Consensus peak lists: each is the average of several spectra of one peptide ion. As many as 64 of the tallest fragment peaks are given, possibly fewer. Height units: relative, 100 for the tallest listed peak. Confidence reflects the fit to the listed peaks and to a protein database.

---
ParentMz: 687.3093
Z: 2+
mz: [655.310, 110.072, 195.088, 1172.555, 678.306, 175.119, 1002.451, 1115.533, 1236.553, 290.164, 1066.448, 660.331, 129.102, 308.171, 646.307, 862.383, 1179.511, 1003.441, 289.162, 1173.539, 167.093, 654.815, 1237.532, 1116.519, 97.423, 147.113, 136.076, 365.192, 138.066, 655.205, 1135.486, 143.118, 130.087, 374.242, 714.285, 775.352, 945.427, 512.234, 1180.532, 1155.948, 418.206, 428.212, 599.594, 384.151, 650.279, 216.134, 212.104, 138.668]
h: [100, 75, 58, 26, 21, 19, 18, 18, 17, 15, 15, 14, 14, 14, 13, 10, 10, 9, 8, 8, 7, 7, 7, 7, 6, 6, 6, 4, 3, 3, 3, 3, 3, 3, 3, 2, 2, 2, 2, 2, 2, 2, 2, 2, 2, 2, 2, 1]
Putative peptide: HGLGM[Oxidation]SDQIEN[Deamidated]R
Conf.: 95%
Mods: oxidation on M5 and deamidation on N11; Elemental formula: C54H88N18O22S; Share of listed intensity explained: 81%; Source protein: Argininosuccinate synthase (argG, P0A6E4); Position in protein: 271-282; Organism: Escherichia coli; Residues whose order the peaks leave open: Q8-N11
Fragment assignments: 110.07: Imm-H | 167.09: a2 | 175.12: y1 | 195.09: b2 | 290.16: b3-H2O | 308.17: b3 | 365.19: b4 | 512.23: b5 | 650.28: b7-CH4SO | 655.31: precursor-CH4SO²⁺ | 660.33: y5 | 678.31: precursor-H2O²⁺ | 714.29: b7 | 775.35: y6 | 862.38: y7 | 945.43: y8-CH4SO | 1002.45: y9-CH4SO | 1003.44: y9-CH4SO isotope | 1066.45: y9 | 1115.53: y10-CH4SO | 1116.52: y10-CH4SO isotope | 1135.49: b11-CH4SO | 1172.56: y11-CH4SO | 1173.54: y11-CH4SO isotope | 1236.55: y11

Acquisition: The sample derives from Escherichia coli. Fragmentation | HCD.